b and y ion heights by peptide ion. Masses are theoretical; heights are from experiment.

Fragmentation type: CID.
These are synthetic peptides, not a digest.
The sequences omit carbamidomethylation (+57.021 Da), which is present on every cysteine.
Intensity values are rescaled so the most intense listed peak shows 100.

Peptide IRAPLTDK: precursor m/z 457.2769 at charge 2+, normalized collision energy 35
147.113 21 y1
219.645 3 b4++
262.140 25 y2
270.192 12 b2
276.187 1 b5++
326.711 3 b6++
341.230 6 b3
363.187 22 y3
384.224 7 b7++
400.735 8 y7++
438.282 8 b4
476.271 1 y4
551.366 40 b5
573.324 6 y5
644.361 24 y6
652.414 38 b6
767.441 100 b7
800.462 2 y7

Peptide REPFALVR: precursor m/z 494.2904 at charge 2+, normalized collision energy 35
175.119 39 y1
274.187 4 y2
286.151 27 b2
301.158 1 b5++
351.719 8 y6++
357.700 2 b6++
387.271 5 y3
407.235 1 b7++
458.309 9 y4
530.272 7 b4
601.309 26 b5
605.377 4 y5
702.430 100 y6
714.393 50 b6
813.462 54 b7
831.472 28 y7

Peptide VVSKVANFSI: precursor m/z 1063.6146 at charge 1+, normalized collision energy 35
414.271 12 b4
513.340 27 b5
551.282 1 y5
584.377 29 b6
650.351 3 y6
698.420 24 b7
778.446 15 y7
845.488 100 b8
865.478 43 y8
932.520 53 b9
964.546 2 y9